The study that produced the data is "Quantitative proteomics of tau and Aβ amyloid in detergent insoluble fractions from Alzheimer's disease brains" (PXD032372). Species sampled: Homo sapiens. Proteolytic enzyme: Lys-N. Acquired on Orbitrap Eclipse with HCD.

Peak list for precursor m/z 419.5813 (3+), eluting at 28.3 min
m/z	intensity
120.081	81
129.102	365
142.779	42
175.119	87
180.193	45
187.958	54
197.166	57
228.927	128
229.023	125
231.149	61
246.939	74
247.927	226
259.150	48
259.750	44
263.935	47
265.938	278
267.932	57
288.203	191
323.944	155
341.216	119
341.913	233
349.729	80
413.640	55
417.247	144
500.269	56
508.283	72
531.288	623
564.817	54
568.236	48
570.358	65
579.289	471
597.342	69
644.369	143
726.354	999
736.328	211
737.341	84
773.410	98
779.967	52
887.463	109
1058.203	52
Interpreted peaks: 531.288 (y4), 288.203 (y2), 417.247 (y3), 644.369 (y5), 887.463 (y7), 773.410 (y6), 175.119 (y1), 508.283 (y8++), 564.817 (y9++)
Peptide: KLKNELNELR, probability 0.99
Molecular formula: C54H97N17O17
Calculated mass: 1255.7248 Da
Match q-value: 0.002
Source protein: Unconventional myosin-Va (MYO5A, Q9Y4I1)
Species: Homo sapiens
Measured neutral mass: 1255.722 Da
Order taken from the database: none